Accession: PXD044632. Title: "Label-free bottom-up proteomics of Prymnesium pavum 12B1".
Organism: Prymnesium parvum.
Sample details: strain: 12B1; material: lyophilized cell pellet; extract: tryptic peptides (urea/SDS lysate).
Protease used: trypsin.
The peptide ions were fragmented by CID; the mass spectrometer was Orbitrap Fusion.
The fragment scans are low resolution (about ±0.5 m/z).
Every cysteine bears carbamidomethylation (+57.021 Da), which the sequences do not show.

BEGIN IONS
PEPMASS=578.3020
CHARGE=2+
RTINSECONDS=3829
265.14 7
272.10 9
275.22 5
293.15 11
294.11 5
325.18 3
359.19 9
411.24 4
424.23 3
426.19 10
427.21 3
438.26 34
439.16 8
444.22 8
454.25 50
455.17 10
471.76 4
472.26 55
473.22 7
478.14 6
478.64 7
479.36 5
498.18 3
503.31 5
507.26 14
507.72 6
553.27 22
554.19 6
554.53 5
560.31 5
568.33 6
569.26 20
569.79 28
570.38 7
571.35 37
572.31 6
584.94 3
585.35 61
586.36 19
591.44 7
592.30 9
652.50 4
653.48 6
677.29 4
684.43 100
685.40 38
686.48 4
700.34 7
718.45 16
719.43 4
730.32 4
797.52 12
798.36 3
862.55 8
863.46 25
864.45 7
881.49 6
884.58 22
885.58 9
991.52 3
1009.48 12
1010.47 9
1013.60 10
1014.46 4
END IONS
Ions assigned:
684.43: y5
585.35: y4
472.26: b5
454.25: b5-H2O
685.40: y5 13C
571.35: b6
438.26: y3
863.46: b8-H2O
553.27: b6-H2O
884.58: y7
569.26: precursor-H2O²⁺
586.36: y4 13C
718.45: b7
507.26: y8²⁺
797.52: y6
1009.48: b9
1013.60: y8
455.17: b5-H2O 13C
359.19: b4
1010.47: b9 13C
885.58: y7 13C
272.10: b3
439.16: y3 13C
473.22: b5 13C
700.34: b7-H2O
864.45: b8-H2O 13C
568.33: y4-NH3
554.19: b6-H2O 13C
881.49: b8
572.31: b6 13C
275.22: y2
1014.46: y8 13C
719.43: b7 13C
798.36: y6 13C
991.52: b9-H2O
Proposed peptide: AAESIVFYQK
P(correct): 0.99
Elemental formula: C54H82N12O16
Precursor mass error: -6.7 ppm
Matched intensity: 78%
Backbone bonds with an ion: 8 of 9
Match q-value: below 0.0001
Source protein: 14-3-3 domain-containing protein (AB1Y20_000121, A0AB34K6X7)
Precursor neutral mass: 1154.589 Da